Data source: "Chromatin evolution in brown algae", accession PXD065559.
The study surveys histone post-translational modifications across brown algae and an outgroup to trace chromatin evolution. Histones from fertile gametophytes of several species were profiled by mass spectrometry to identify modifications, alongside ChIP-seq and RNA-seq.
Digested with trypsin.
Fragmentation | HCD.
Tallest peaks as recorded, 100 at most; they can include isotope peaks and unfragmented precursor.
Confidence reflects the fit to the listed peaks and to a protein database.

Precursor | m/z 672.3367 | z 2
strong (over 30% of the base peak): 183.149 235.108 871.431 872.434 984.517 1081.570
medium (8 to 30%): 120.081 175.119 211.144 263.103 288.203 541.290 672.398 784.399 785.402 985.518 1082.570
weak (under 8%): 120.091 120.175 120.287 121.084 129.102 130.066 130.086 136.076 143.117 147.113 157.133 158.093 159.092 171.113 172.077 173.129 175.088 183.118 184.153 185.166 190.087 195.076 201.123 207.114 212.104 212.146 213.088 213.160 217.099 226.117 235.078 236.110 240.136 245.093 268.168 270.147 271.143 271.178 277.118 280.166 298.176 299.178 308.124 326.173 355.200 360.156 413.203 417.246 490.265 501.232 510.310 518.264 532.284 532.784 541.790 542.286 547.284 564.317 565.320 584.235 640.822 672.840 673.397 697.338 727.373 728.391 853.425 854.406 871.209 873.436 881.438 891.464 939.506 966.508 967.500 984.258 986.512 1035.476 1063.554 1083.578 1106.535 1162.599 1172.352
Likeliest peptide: DFPLSGYFELR [near certain]
Modified residues: none | Chemical formula: C64H90N14O18 | Intensity explained: 84% | Cleavages seen: 9 of 10 | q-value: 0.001 | Observed mass: 1342.659 Da
Assignments: 871.43 -> y7, 183.15 -> PL-CO internal, 235.11 -> a2, 872.43 -> y7 13C, 984.52 -> y8, 1081.57 -> y9, 784.40 -> y6, 120.08 -> Imm-F, 211.14 -> PL internal, 1082.57 -> y9 13C, 985.52 -> y8 13C, 288.20 -> y2, 785.40 -> y6 13C, 541.29 -> y9(2+), 175.12 -> y1, 263.10 -> b2, 298.18 -> PLS internal, 564.32 -> y4, 532.28 -> y9-H2O(2+), 873.44 -> y7 13C2, 727.37 -> y5, 360.16 -> b3, 236.11 -> a2 13C, 541.79 -> y9(2+) 13C, 201.12 -> LS internal, 136.08 -> Imm-Y, 184.15 -> PL-CO internal 13C, 532.78 -> y9-H2O(2+) 13C, 280.17 -> PLS-H2O internal, 1083.58 -> y9 13C2, 853.43 -> y7-H2O, 173.13 -> LS-CO internal, 417.25 -> y3, 966.51 -> y8-H2O, 158.09 -> y1-NH3, 245.09 -> b2-H2O, 854.41 -> y7-NH3, 271.18 -> y2-NH3, 308.12 -> SGY internal, 277.12 -> FE internal, 518.26 -> PLSGY internal, 547.28 -> y4-NH3, 299.18 -> PLS internal 13C, 355.20 -> PLSG internal, 1063.55 -> y9-H2O, 212.15 -> PL internal 13C, 565.32 -> y4 13C